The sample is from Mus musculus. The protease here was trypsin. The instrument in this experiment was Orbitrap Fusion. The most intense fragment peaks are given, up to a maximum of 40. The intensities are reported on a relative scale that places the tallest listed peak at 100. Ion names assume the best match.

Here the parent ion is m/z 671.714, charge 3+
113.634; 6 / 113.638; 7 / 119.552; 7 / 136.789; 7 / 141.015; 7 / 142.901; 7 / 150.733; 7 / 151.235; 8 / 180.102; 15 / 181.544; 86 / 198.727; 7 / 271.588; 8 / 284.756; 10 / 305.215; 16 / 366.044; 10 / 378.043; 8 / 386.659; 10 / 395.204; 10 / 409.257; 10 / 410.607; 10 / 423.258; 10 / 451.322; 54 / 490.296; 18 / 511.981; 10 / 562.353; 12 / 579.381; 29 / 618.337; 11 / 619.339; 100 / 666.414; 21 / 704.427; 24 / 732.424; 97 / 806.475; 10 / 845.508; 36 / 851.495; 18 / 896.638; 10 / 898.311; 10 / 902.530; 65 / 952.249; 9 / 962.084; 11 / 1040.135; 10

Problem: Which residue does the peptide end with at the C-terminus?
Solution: Lysine, symbol K.

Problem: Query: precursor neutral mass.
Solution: Evaluating 3 × (m/z − 1.00728) gives 2012.120 Da.

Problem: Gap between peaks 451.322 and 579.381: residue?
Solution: The gap amounts to 128.059; the matching residue is glutamine (Q) at residue mass 128.059.

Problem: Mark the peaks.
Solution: 451.322 y1, 579.381 y2, 666.414 y3, 851.495 y5, 490.296 b2, 619.339 b3, 732.424 b4, 845.508 b5, 902.530 b6, 562.353 y2-NH3, 704.427 a4, 305.215 intact tag

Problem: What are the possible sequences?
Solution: (tmtpro)-GQELIGLM(ox)ANSQK(tmtpro)
ID confidence: confident, 99%
Competing matches: n/a

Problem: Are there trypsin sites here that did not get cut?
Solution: No site was missed.

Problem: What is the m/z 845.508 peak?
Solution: The ion b5 gives the peak at m/z 845.508; it corresponds to the first 5 residues (GQELI), charge 1+.

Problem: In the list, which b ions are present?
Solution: b2, b3, b4, b5 and b6.